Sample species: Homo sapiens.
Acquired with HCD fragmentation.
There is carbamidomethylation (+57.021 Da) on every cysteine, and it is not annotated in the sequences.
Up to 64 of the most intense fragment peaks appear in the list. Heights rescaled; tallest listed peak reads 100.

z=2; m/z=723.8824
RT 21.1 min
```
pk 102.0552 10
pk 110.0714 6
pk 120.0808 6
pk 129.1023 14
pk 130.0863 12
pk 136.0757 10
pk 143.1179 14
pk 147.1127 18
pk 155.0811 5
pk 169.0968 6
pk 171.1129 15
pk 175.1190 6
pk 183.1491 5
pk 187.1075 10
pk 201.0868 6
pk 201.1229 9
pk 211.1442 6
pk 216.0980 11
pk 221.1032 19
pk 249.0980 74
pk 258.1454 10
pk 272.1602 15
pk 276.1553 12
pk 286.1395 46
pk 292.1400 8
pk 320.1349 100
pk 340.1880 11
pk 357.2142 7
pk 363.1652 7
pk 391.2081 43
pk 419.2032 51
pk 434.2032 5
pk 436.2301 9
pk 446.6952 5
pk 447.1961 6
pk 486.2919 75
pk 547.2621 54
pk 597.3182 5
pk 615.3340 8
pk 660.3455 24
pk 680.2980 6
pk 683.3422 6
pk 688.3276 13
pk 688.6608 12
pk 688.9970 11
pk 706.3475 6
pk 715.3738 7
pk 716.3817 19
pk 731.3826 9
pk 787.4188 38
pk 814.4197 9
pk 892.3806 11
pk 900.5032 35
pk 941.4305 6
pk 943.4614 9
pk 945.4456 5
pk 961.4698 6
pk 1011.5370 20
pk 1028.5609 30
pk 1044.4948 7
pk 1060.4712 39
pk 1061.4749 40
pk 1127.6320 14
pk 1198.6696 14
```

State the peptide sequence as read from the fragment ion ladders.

A precursor at m/z 723.8824 with charge 2+ means a neutral mass of 1445.750 Da.

Stepping through the y ions from the C-terminus, beginning from water plus a proton (19.018):
y1 147.1127: +128.0949 = K
y2 276.1553: +129.0426 = E
y4 486.2919: +210.1366 = a gap consistent with L/I + P
y5 615.3340: +129.0421 = E
y6 716.3817: +101.0477 = T
y7 787.4188: +71.0371 = A
y8 900.5032: +113.0844 = L/I
y9 1028.5609: +128.0577 = Q
y10 1127.6320: +99.0711 = V
y11 1198.6696: +71.0376 = A
From the last y ion up to MH+: 248.09 = a gap consistent with M(+15.99) + T

b series, N-terminal end first, starting from the mass of a proton (1.007):
b2 249.0980: +248.0907 = a gap consistent with M(+15.99) + T
b3 320.1349: +71.0369 = A
b4 419.2032: +99.0683 = V
b5 547.2621: +128.0589 = Q
b6 660.3455: +113.0834 = L/I
b7 731.3826: +71.0371 = A
b9 961.4698: +230.0872 = a gap consistent with E + T

Reading, N- to C-terminus: [248.0907]AVQLATE[210.1366]EK (unresolved stretches are given as masses). Each L may be isoleucine.

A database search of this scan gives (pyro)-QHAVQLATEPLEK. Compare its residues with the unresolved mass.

248.0907: (pyro)-QH, 248.091 by calculation
210.1366: PL, 210.137 by calculation
The whole peptide comes to 1445.751 Da, against 1445.750 measured.

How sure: almost certain, 99%
Peak annotations: {"b3": 320.13, "y4": 486.29, "b2": 249.10, "b5": 547.26, "b4": 419.20, "a4": 391.21, "y7": 787.42, "y8": 900.50, "y9": 1028.56, "b6": 660.35, "y9-17": 1011.54, "y6": 716.38, "a2": 221.10, "y1": 147.11, "internal-AV": 171.11, "y1-18": 129.10, "y10": 1127.63, "internal-AV-28": 143.12, "y11": 1198.67, "y2": 276.16, "y1-17": 130.09, "internal-EPL": 340.19, "y2-18": 258.15, "E immonium": 102.06, "b7": 731.38, "b8-18": 814.42, "internal-HAVQ": 436.23, "b9-18": 943.46, "a3": 292.14, "y5": 615.33, "precursor-17(2+)": 715.37, "b9": 961.47, "H immonium": 110.07, "internal-PL": 211.14, "internal-PL-28": 183.15, "y5-18": 597.32}